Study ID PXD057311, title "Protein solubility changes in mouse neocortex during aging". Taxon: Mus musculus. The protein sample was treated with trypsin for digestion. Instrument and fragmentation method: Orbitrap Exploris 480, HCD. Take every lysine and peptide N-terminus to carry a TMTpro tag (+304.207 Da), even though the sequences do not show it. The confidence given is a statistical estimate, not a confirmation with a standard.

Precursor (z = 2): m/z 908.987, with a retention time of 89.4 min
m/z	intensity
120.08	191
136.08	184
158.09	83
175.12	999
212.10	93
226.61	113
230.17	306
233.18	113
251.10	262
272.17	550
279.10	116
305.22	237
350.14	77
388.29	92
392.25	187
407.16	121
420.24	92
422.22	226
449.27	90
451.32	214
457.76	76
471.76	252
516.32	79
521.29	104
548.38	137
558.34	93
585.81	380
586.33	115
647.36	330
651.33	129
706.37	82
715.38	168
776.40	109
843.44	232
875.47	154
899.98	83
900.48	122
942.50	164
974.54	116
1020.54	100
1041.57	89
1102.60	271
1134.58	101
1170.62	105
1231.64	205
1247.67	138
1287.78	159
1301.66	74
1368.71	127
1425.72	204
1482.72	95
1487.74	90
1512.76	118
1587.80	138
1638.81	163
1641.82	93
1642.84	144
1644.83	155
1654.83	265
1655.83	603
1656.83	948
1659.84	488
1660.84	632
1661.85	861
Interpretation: SGHEQVVEMLLDR
Conf.: confident, 99%
Could also be: n/a
Formula: C71[13C]7H130N20[15N]2O25S | From protein: Ankyrin-3 (Ank3, G5E8K5) | Protein's organism: Mus musculus
Fragment annotation: 158.09 y1-NH3; 175.12 y1; 305.22 cleaved tag; 392.25 b1; 449.27 b2; 471.76 b6++; 516.32 y4; 521.29 b7++; 558.34 a3; 585.81 b8++; 586.33 b3; 647.36 y5; 651.33 b9++; 715.38 b4; 776.40 y6; 843.44 b5; 875.47 y7; 899.98 prec-H2O++; 900.48 prec-NH3++; 942.50 b6; 974.54 y8; 1041.57 b7; 1102.60 y9; 1170.62 b8; 1231.64 y10; 1301.66 b9; 1368.71 y11; 1425.72 y12